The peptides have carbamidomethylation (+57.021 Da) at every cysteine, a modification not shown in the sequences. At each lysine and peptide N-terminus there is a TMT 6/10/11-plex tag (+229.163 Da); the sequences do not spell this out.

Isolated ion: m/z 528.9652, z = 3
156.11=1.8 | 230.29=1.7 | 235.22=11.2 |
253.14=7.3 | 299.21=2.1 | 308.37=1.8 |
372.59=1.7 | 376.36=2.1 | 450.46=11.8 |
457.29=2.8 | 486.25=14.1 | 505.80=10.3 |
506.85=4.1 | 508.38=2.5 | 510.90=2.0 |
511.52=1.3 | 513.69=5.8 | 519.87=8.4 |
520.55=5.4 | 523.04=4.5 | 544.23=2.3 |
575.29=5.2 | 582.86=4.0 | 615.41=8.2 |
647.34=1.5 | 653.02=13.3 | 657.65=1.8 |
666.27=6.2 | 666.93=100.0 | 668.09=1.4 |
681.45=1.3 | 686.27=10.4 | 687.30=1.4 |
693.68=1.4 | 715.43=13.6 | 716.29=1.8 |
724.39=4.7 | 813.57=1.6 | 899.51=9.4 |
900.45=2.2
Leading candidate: VQSAAPARPGPAPH (99%)
Monoisotopic mass: 1583.8735 Da
Precursor error: +0.2 ppm
Share of listed intensity explained: 75%
Backbone bonds with an ion: 8 of 13
Source protein: Eukaryotic translation initiation factor 4 gamma 1 (Eif4g1, Q6NZJ6)
Protein's organism: Mus musculus
Peak assignments: y1 at 156.11 | y2 at 253.14 | y6 at 575.29 | y9 at 899.51 | y9^2 at 450.46 | y10^2 at 486.25 | b2 at 457.29 | b3 at 544.23 | b4 at 615.41 | b5 at 686.27 | b8^2 at 505.80 | b10^2 at 582.86 | b12^2 at 666.93 | b13^2 at 715.43 | y2-H2O at 235.22 | precursor-H2O^3 at 523.04 | b5 M+1 at 687.30 | y9 M+1 at 900.45

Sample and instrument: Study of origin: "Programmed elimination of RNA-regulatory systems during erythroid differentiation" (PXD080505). The study covers Homo sapiens and Mus musculus. Sorted reticulocytes lysed in urea, reduced/alkylated, chloroform-methanol precipitated, Trypsin/LysC digested, TMT labeled, pooled, basic pH reversed-phase fractionated (12 fractions), nanoLC on Accucore C18, Orbitrap Lumos/Ascend with FAIMS in SPS-MS3 mode. Protease for the digest: trypsin. Method used for fragmentation: CID. Fragments were measured at unit resolution, so match them within 0.5 m/z.